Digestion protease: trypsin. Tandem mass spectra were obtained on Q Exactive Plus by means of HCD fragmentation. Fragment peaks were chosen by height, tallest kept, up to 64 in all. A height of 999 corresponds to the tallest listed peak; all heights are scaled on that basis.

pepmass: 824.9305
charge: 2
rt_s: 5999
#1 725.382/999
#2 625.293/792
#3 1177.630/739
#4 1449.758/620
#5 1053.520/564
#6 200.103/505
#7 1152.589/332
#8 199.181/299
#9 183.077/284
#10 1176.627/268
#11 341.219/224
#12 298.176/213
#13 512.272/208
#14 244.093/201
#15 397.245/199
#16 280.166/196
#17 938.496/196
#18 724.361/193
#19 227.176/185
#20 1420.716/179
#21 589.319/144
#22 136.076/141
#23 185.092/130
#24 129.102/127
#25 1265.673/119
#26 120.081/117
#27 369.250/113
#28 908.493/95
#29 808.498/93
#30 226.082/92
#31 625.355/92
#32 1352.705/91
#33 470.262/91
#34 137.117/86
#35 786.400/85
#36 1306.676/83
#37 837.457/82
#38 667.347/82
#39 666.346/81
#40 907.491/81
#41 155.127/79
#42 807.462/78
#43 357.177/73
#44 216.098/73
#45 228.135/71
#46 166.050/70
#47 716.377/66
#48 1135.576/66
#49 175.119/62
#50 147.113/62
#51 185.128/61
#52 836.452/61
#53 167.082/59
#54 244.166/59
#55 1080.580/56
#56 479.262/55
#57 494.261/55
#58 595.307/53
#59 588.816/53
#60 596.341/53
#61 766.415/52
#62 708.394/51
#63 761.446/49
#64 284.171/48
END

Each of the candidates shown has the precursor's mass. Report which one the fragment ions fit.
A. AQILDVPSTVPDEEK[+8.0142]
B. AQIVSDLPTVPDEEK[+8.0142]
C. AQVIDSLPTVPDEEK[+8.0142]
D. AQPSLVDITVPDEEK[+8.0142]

Candidate D, AQPSLVDITVPDEEK[+8.0142].

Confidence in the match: 99%
Annotated peaks:
725.382  y13^2+
625.293  y5
1449.758  y13
1053.520  y9
200.103  b2
1152.589  y10
183.077  b2-NH3
298.176  int. PSL
512.272  int. PSLVD
397.245  int. PSLV
280.166  int. PSL-H2O
938.496  y8
724.361  y6
185.092  int. PS
1265.673  y11
625.355  int. PSLVDI
1352.705  y12
137.117  y1-H2O
907.491  b9-H2O
155.127  y1
716.377  y13-H2O^2+
167.082  int. PS-H2O
479.262  b5-H2O
596.341  b6
284.171  y2